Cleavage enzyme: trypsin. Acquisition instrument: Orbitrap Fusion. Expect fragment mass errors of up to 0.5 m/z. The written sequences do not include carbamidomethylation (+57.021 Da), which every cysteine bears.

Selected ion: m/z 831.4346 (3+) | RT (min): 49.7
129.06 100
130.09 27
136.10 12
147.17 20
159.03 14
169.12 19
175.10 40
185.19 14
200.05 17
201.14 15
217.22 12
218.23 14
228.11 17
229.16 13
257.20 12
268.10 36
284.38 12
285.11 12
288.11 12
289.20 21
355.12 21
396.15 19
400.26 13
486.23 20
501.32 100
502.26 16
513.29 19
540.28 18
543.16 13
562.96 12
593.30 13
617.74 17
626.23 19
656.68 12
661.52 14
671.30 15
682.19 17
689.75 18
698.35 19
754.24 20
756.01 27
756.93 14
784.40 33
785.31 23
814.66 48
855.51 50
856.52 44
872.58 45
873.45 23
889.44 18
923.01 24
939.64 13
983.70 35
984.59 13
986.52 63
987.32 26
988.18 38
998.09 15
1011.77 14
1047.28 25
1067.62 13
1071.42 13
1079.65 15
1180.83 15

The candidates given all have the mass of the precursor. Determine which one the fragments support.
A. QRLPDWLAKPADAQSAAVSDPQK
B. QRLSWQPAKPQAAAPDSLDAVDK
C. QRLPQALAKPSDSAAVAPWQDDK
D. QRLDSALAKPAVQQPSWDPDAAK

Best fit: D
The b and y ions that match come to 5 for A, 6 for B, 3 for C and 17 for D.

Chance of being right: 99%
Ion assignments: 129.06: y1-H2O; 147.17: y1; 159.03: Imm-W; 218.23: y2; 257.20: a2 or b4++; 285.11: b2; 289.20: y3; 501.32: y5; 502.26: y5 isotope; 513.29: b4; 671.30: b6 or y12++; 754.24: b14++; 784.40: b7; 855.51: b8; 889.44: y8; 983.70: b9; 984.59: b9 isotope; 986.52: y9; 987.32: y9 isotope